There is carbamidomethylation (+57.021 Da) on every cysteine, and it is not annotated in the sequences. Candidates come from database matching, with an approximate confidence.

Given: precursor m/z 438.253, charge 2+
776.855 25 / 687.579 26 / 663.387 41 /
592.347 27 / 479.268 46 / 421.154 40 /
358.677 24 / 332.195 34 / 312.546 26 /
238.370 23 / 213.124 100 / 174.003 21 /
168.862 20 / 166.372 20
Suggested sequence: [Acetyl]-IGALFGQK
Confidence: 99%
Next best: none
Chemical formula: C41H66N10O11; Monoisotopic mass: 874.4913 Da; Intensity explained: 52%; Bond coverage: 4 of 7; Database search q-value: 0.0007; Precursor neutral mass: 874.491 Da
Identified fragments: 332.195: y(3); 479.268: y(4); 592.347: y(5); 663.387: y(6); 213.124: b(2)

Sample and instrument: Organisms in this study: Spodoptera frugiperda and Trichoplusia ni. Recorded for this sample: strain: High Five; material: cells; extract: tryptic peptides, high pH reversed-phase prefractionated; method: MaxQuant Andromeda peak list, HCD FTMS. Digestion protease: trypsin. Charge deconvolution was applied to those fragments whose charge was readable.